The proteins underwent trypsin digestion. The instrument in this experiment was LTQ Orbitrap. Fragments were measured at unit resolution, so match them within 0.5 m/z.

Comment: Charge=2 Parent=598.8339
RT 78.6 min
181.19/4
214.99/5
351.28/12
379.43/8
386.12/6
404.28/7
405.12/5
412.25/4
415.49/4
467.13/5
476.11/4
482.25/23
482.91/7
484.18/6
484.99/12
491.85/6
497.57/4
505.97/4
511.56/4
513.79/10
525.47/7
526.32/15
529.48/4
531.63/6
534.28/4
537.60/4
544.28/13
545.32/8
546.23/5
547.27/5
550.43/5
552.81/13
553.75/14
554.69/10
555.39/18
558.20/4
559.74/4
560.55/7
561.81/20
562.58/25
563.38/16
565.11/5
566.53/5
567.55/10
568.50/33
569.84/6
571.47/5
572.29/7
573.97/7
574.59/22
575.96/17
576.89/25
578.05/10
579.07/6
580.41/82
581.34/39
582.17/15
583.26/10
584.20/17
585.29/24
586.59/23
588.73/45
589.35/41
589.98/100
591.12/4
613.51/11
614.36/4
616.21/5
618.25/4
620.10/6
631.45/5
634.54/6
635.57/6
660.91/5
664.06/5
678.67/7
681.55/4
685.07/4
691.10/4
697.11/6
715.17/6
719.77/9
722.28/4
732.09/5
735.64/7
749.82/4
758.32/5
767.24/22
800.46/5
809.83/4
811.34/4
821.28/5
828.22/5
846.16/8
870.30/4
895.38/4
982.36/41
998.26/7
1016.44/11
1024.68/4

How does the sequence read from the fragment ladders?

The 2+ precursor ion, m/z 598.8339, has neutral mass 1195.653 Da.

In the y series, reading runs from the C-terminus and begins at water plus a proton (19.018):
y 181.19: +162.17 = an unassigned stretch
y 351.28: +170.09 = a gap (could be A + V, or G + L/I, in either order)
y 482.25: +130.97 = M
y 767.24: +284.99 = a gap (could be E + R, or V + W, in either order)
y 895.38: +128.14 = K/Q
y 982.36: +86.98 = S
MH+ exceeds the last y ion by 214.30, corresponding to a gap (could be D + V, or L/I + T, in either order)

b series, read from the N-terminus, starting from a proton (1.007):
b2 214.99: +213.98 = a gap (could be D + V, or L/I + T, in either order)
b 616.21: +401.22 = an unassigned stretch
b 715.17: +98.96 = V
b 1016.44: +301.27 = a gap (could be D + W, in either order)
MH+ minus water minus the last b ion: 162.21 = an unassigned stretch

From b 616.21, y 767.24 and the neutral mass: 185.78 = W

These singly charged ions give only part of the sequence: [213.98 Da]S(K/Q)WVM[170.09 Da][162.17 Da].

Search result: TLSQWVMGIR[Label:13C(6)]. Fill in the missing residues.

213.98 = TL (calculated 214.132)
170.09 = GI (calculated 170.106)
162.17 = R[Label:13C(6)] (calculated 162.121)
The whole peptide comes to 1195.648 Da, against 1195.653 measured.

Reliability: almost certain
Ions assigned: 589.98 is precursor-H2O(2+), 982.36 is y8, 482.25 is y4, 767.24 is y6, 351.28 is y3, 1016.44 is b9, 715.17 is b6, 214.99 is b2, 616.21 is b5, 181.19 is y1, 895.38 is y7, 412.25 is b4-H2O